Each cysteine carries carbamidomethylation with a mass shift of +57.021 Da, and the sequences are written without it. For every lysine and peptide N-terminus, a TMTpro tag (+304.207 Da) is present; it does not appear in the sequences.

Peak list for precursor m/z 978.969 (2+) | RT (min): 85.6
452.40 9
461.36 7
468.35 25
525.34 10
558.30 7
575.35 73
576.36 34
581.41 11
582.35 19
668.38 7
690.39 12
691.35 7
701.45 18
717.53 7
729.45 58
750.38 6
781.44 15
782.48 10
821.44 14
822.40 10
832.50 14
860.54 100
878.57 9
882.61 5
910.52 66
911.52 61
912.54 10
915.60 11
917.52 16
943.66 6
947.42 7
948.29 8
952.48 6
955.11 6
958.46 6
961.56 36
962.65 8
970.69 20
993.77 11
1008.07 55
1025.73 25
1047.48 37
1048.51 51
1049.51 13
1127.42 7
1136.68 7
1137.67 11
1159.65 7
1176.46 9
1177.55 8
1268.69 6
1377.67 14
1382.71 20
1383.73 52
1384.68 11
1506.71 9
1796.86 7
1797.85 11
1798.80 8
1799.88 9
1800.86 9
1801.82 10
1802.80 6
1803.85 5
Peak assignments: {"b1+": 452.40, "y4+": 461.36, "y5-NH3+": 558.30, "y5+": 575.35, "y5+ isotope": 576.36, "b2+": 581.41, "b3+": 668.38, "y6+": 690.39, "b4+": 781.44, "y7+": 821.44, "a5+": 882.61, "b5+": 910.52, "y9+": 1047.48, "b7+": 1136.68, "y10-NH3+": 1159.65, "y10+": 1176.46, "y10+ isotope": 1177.55, "b9+": 1382.71}
Top hit: FESLEPEMN(deam)NQASR
How sure: 0.98
Modified residues: deamidation on N9
Calculated monoisotopic mass: 1955.9219 Da
Bond coverage: 9 of 13
From protein: Spectrin beta chain (Sptbn1, A6JQC5)
Location: 891-904
Precursor neutral mass: 1955.923 Da
Residues the ladder does not order: P6-E7, Q11-R14

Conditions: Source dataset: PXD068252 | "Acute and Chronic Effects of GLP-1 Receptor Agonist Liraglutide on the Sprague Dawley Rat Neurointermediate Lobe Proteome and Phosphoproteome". Species of origin: Rattus norvegicus. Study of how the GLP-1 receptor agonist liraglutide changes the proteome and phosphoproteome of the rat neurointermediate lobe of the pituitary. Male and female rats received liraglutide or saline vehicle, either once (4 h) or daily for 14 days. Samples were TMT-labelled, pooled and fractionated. The enzyme used for digestion was trypsin. Mass spectrometer: Orbitrap Fusion Lumos. Fragmentation method: CID. Fragment tolerance: 0.5 m/z.